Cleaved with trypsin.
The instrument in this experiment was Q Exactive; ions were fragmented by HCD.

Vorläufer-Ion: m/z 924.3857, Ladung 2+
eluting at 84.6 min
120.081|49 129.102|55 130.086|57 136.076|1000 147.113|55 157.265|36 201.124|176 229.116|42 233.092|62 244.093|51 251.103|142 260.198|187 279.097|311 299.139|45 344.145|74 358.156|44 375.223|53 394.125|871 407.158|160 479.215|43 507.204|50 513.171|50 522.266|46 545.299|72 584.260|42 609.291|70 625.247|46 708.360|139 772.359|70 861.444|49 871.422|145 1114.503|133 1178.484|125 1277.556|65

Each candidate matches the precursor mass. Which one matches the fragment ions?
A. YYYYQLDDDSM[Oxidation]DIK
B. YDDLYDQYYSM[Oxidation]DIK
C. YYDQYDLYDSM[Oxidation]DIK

YDDLYDQYYSM[Oxidation]DIK, labeled B.

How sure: very strong
Fragment ions: {"y1-H2O": 129.102, "y1-NH3": 130.086, "imm(Y)": 136.076, "y1": 147.113, "int. DL-CO": 201.124, "int. DL": 229.116, "int. DQ": 244.093, "a2": 251.103, "y2": 260.198, "b2": 279.097, "int. DDL": 344.145, "y3": 375.223, "b3": 394.125, "int. YDQ": 407.158, "a4": 479.215, "b4": 507.204, "y4": 522.266, "y5": 609.291, "y6-CH4SO": 708.360, "y6": 772.359, "y7-CH4SO": 871.422, "y9-CH4SO": 1114.503, "y9": 1178.484}